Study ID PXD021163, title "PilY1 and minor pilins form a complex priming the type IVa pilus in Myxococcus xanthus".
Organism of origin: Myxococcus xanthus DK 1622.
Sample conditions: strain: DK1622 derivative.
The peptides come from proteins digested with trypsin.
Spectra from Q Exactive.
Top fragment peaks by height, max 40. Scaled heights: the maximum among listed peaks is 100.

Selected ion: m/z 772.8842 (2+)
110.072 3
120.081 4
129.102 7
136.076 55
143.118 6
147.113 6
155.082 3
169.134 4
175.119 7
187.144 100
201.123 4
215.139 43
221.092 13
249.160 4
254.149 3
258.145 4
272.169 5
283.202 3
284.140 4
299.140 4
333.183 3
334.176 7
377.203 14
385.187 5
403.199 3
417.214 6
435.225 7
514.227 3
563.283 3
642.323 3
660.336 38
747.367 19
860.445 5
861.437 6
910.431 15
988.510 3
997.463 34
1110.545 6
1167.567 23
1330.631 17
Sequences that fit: {"TLYGLSYSPWTEK": "very strong, 99%"}
PTMs: none | Theoretical neutral mass: 1543.7559 Da | Cleavages seen: 10 of 12 | Neutral mass: 1543.754 Da | Stretches of unproven order: T1-L2, T11-E12
What each peak is: y1 = 147.113 | y3 = 377.203 | y4 = 563.283 | y5 = 660.336 | y6 = 747.367 | y7 = 910.431 | y8 = 997.463 | y9 = 1110.545 | y10 = 1167.567 | y11 = 1330.631 | b2 = 215.139 | b4 = 435.225 | y1-H2O = 129.102 | y2-H2O = 258.145 | y5-H2O = 642.323 | b4-H2O = 417.214 | a2 = 187.144 | int(LS) = 201.123 | int(YG) = 221.092 | int(PW) = 284.140 | int(LYG) = 334.176 | int(PWT) = 385.187 | int(PWTE) = 514.227 | immonium Y = 136.076